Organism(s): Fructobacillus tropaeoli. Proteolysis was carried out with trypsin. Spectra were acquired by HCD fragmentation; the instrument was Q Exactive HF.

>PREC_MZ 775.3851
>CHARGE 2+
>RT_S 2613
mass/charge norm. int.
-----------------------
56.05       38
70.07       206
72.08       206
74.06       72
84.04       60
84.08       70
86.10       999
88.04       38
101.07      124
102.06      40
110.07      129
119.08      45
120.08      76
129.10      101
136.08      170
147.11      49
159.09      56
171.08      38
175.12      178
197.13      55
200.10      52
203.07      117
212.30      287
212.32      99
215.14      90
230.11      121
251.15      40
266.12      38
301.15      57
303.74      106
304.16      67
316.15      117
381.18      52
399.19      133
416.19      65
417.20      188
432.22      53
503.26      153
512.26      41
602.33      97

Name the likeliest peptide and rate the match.
SDLTQAGFQVAQER, very high, 99%

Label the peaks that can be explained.
175.12 y1+ +R | 304.16 y2+ +E | 432.22 y3+ +Q | 503.26 y4+ +A | 602.33 y5+ +V | 203.07 b2+ +SD | 316.15 b3+ +L | 417.20 b4+ +T | 399.19 b4-H2O+ | 197.13 int. LT-H2O | 200.10 int. QA | 215.14 int. LT | 230.11 int. TQ | 301.15 int. TQA | 72.08 imm V | 74.06 imm T | 84.04 imm E-H2O | 86.10 imm L/I | 88.04 imm D | 101.07 imm Q | 102.06 imm E | 120.08 imm F